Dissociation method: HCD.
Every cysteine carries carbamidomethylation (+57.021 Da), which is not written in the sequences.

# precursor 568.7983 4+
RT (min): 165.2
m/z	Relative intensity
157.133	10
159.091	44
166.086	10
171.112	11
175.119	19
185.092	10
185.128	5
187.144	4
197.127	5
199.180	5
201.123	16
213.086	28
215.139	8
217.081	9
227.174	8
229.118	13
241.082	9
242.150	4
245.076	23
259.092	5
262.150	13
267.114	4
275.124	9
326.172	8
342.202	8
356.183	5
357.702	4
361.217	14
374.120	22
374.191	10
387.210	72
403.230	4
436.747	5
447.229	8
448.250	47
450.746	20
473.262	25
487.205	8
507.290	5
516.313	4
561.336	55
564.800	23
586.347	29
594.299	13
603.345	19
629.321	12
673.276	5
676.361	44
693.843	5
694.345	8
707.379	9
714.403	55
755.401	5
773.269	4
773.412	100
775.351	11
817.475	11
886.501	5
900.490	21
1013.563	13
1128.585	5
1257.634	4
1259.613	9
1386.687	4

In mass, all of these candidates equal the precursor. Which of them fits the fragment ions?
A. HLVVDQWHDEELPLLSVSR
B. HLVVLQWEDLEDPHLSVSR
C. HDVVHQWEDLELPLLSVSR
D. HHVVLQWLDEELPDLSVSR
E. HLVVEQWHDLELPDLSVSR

Option D.

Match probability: 0.99
Assignments: y1 = 175.119, y2 = 262.150, y3 = 361.217, y4 = 448.250, y5 = 561.336, y6 = 676.361, y7 = 773.412, y7 2+ = 387.210, y8 = 886.501, y11 = 1259.613, b2 = 275.124, b3 = 374.191, b4 = 473.262, b5 = 586.347, b6 = 714.403, b6 2+ = 357.702, b7 = 900.490, b7 2+ = 450.746, b8 = 1013.563, b8 2+ = 507.290, b9 = 1128.585, b9 2+ = 564.800, b10 = 1257.634, b10 2+ = 629.321, b11 = 1386.687, b11 2+ = 693.843, y7-H2O = 755.401, b3-H2O = 356.183, PD-CO internal = 185.092, LS internal = 201.123, PD internal = 213.086, DE-CO internal = 217.081, LD internal = 229.118, EE-H2O internal = 241.082, LQ internal = 242.150, DE internal = 245.076, EE internal = 259.092, LPD internal = 326.172, DEE internal = 374.120, LDEE internal = 487.205, Imm-W = 159.091, b11 2+ iso1 = 694.345